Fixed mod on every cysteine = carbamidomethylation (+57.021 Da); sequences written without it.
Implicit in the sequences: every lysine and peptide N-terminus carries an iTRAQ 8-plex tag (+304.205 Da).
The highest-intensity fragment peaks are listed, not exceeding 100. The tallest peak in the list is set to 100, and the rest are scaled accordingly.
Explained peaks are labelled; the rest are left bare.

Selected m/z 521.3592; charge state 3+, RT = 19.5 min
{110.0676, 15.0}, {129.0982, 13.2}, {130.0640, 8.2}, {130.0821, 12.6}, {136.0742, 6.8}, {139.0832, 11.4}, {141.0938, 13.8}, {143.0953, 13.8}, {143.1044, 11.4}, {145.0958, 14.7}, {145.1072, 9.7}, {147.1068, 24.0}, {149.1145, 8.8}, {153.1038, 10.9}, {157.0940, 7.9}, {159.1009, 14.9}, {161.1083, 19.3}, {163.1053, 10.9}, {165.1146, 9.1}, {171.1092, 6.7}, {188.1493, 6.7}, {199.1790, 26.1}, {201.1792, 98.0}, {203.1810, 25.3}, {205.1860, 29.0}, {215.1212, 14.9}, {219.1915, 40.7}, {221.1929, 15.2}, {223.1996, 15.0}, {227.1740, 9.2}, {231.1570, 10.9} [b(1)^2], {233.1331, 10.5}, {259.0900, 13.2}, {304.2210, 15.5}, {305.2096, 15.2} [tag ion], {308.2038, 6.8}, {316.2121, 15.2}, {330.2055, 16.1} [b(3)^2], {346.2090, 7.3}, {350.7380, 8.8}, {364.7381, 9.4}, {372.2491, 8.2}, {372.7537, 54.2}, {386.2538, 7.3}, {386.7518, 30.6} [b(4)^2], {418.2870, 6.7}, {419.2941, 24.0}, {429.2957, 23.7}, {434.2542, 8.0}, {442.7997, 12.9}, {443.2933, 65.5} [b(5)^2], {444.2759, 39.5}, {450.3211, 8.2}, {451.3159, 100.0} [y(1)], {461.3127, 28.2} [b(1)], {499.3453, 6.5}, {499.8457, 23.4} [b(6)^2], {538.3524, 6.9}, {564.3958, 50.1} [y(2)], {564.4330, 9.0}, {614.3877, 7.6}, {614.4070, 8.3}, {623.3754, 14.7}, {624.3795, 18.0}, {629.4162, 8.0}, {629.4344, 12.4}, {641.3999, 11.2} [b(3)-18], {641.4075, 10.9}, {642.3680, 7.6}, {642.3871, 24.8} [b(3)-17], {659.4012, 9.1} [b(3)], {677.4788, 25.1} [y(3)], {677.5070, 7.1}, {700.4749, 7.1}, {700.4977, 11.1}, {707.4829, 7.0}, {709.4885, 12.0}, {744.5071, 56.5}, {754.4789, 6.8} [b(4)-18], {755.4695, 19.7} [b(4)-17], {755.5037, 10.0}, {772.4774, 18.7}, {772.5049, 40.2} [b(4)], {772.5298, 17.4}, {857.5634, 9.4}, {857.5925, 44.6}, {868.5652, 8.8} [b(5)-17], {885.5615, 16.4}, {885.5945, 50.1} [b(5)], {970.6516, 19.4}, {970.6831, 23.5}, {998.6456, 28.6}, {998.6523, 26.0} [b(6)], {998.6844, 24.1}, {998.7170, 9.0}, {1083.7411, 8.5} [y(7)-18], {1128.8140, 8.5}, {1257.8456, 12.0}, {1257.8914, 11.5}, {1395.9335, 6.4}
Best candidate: RPTLILIK 0.99
Theoretical neutral mass: 1561.0541 Da
Precursor mass error: +1.1 ppm
Backbone bonds with an ion: 6 of 7
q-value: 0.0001
Observed mass: 1561.056 Da
Residues whose order the peaks leave open: P2-T3

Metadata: The sample comes from Arachis hypogaea. Sample details: run type: fraction series; material: shell; extract: high-pH reversed-phase peptide fraction; itraq channels: mixed treatment conditions. The proteins were cleaved with trypsin. Source instrument: TripleTOF 5600.